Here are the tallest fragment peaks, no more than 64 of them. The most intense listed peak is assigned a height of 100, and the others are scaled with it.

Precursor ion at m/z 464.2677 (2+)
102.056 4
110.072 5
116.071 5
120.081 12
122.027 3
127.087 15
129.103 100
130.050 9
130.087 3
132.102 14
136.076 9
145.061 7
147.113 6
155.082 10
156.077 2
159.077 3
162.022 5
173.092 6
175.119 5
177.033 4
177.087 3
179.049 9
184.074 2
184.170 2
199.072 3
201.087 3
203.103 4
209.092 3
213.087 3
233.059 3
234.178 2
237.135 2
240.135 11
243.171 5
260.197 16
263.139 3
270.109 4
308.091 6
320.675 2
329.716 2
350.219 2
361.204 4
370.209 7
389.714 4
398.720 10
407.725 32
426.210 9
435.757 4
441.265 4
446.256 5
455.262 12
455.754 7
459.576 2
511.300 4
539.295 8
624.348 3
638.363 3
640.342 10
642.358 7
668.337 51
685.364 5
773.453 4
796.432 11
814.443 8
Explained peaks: [(668.337, "b6"), (260.197, "y2"), (127.087, "a2"), (132.102, "y1"), (455.262, "precursor-H2O²⁺"), (796.432, "b7"), (398.720, "b7²⁺"), (640.342, "a6"), (155.082, "b2"), (426.210, "b4"), (539.295, "b5"), (455.754, "precursor-NH3²⁺"), (243.171, "y2-NH3"), (102.056, "imm E"), (389.714, "b7-H2O²⁺"), (270.109, "b3"), (435.757, "y7²⁺"), (511.300, "a5"), (773.453, "y6"), (329.716, "y5²⁺")]
Plausible peptides:
- GPDRLEKL (very high)
Matched intensity: 38% | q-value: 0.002 | Species: Mus musculus | Precursor neutral mass: 926.521 Da | Residues whose order the peaks leave open: none

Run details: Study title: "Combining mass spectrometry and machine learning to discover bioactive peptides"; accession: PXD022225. Sample from Mus musculus. Peptidome map of seven metabolically active mouse tissues (liver, muscle, ileum, brain, pancreas, epididymal and subcutaneous fat) from four diabetes-research mouse groups: leptin receptor-deficient db/db versus db/+ on C57BL/KS, and C57BL/6J on low-fat versus high-fat diet, with 12 animals per group. The data were used to train a machine learning model that ranks candidate bioactive peptides, some of which were then tested for function. The sample: material: liver; strain: C57BL/KS; genotype: Lepr db/+; health: lean control; time: age 15 weeks. Digestion protocol: none (no protease). How were the ions fragmented? By HCD.